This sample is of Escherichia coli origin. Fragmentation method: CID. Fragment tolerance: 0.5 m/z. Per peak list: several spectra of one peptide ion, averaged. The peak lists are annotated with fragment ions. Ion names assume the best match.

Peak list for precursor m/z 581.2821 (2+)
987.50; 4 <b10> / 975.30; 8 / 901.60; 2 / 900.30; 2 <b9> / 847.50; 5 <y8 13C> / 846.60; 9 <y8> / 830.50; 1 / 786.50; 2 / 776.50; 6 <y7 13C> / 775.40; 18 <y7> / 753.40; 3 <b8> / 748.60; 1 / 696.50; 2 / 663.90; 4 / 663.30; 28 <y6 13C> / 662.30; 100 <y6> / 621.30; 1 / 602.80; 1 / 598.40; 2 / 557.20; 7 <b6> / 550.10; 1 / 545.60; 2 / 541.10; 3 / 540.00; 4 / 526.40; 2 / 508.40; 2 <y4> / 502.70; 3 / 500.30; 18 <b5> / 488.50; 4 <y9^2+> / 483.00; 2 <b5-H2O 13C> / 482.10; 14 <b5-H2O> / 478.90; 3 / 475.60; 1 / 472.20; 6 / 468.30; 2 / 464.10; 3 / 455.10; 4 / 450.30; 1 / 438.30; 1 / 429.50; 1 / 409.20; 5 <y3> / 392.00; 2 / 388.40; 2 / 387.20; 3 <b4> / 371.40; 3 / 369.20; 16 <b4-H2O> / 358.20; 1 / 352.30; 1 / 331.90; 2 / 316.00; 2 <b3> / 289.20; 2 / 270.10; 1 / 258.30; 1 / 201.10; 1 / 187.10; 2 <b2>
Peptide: EGEALGPVM[Oxidation]SR, very strong
Modified residues: oxidation on M9
Theoretical neutral mass: 1160.5496 Da
Bond coverage: 9 of 10
Source protein: Inosine/xanthosine triphosphatase (yjjX, P39411)
Protein positions: 116-126
Organism: Escherichia coli
Residues whose order the peaks leave open: E1-G2